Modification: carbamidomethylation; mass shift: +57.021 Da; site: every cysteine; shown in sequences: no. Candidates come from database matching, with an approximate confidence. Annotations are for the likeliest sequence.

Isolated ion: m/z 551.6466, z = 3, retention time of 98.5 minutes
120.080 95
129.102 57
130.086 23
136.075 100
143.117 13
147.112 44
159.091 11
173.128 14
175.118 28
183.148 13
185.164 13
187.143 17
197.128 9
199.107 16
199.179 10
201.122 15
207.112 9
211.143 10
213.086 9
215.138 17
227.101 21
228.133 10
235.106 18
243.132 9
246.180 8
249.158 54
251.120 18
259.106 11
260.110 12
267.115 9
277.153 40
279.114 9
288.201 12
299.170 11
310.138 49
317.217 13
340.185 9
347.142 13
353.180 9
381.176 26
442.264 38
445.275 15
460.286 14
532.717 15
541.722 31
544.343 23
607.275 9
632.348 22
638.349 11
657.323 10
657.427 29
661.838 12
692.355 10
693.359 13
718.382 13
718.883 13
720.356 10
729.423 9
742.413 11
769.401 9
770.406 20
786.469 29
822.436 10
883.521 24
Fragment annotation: 147.112 [y_1] | 246.180 [y_2] | 317.217 [y_3] | 445.275 [y_4] | 544.343 [y_5] | 657.427 [y_6] | 786.469 [y_7] | 883.521 [y_8] | 442.264 [y_8(2+)] | 632.348 [y_12(2+)] | 277.153 [b_2] | 770.406 [b_7] | 129.102 [y_1-H2O] | 130.086 [y_1-NH3] | 249.158 [a_2] | 742.413 [a_7] | 299.170 [int. VQA] | 310.138 [int. PPD] | 340.185 [int. PEL] | 381.176 [int. PPDA] | 638.349 [int. PELVQA] | 136.075 [imm Y]
Matches: {"YLLPPDAPELVQAVK": "99%"}
PTMs: none
Chemical formula: C78H125N17O22
Precursor error: -0.3 ppm
Bonds covered: 10 of 14
Measured neutral mass: 1651.918 Da

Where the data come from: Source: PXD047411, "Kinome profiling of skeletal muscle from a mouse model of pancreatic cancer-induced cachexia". Species of origin: Mus musculus. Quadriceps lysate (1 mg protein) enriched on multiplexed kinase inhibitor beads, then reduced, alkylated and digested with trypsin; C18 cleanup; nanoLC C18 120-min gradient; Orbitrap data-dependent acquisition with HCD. Experimental condition: strain: C57BL/6J; material: quadriceps muscle; extract: multiplexed kinase inhibitor bead enrichment. Digestion: trypsin. Recorded with HCD fragmentation (instrument: Q Exactive HF).